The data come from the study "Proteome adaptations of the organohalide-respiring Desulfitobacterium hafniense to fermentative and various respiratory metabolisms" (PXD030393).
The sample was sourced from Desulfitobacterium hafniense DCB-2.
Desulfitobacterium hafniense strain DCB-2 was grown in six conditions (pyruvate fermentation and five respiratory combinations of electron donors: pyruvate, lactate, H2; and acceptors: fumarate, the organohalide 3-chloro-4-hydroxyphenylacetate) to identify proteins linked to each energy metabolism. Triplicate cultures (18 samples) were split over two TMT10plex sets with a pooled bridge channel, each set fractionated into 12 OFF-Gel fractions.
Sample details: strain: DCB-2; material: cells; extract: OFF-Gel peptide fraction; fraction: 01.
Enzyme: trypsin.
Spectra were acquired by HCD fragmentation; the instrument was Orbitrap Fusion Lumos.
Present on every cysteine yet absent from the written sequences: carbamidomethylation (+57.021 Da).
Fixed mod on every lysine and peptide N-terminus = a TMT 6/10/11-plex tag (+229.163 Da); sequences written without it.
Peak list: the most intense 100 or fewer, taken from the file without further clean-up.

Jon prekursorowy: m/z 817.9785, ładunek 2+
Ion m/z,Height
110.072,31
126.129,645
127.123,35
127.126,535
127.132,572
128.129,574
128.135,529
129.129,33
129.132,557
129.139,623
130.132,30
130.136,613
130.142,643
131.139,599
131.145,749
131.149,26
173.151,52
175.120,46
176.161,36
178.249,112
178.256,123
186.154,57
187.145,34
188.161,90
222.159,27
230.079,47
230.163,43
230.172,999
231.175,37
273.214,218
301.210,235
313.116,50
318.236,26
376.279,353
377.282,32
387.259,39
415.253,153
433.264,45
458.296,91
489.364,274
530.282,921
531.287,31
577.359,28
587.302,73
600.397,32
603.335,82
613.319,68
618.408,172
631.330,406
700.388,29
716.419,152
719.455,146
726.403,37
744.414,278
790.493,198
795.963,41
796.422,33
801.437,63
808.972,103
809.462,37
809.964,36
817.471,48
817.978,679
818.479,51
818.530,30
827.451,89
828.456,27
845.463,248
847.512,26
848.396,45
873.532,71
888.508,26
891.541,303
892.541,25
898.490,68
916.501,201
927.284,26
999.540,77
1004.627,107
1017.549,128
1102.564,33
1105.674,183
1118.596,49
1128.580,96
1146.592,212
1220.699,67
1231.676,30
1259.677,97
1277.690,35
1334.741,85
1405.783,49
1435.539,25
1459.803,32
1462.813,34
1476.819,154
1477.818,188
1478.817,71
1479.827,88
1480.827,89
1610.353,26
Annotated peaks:
126.129  reporter
127.123  reporter
127.126  reporter
127.132  reporter
128.129  reporter
128.135  reporter
129.129  reporter
129.132  reporter
129.139  reporter
130.132  reporter
130.136  reporter
130.142  reporter
131.139  reporter
131.145  reporter
131.149  reporter
230.079  int ND
230.172  whole tag
231.175  whole tag M+1
273.214  a1
301.210  b1
376.279  y1
377.282  y1 M+1
387.259  a2
415.253  b2
489.364  y2
530.282  b3
531.287  b3 M+1
600.397  y3-H2O
603.335  a4
613.319  b4-H2O
618.408  y3
631.330  b4
716.419  a5
719.455  y4
726.403  b5-H2O
744.414  b5
790.493  y5
808.972  prec-H2O^2
809.462  prec-NH3^2
809.964  prec-NH3^2 M+1
817.471  a6
817.978  prec^2
818.479  prec^2 M+1
827.451  b6-H2O
828.456  b6-H2O M+1
845.463  b6
873.532  y6-H2O
888.508  a7
891.541  y6
892.541  y6 M+1
898.490  b7-H2O
916.501  b7
999.540  b8-H2O
1004.627  y7
1017.549  b8
1105.674  y8
1118.596  a9
1128.580  b9-H2O
1146.592  b9
1220.699  y9
1231.676  a10
1259.677  b10
1334.741  y10
Sequences that fit:
  ANDTITATELK | 0.99
Chemical formula: C65[13C]8H125N15[15N]2O24
Calculated mass: 1633.9292 Da
Precursor mass error: +8.1 ppm
Share of listed intensity explained: 88%
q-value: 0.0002
Protein match: Prevent-host-death family protein (Dhaf_4056, B8FT50)
Location: 12-22
Taxon: Desulfitobacterium hafniense
Precursor neutral mass: 1633.942 Da
Order not fixed by the main ion series: none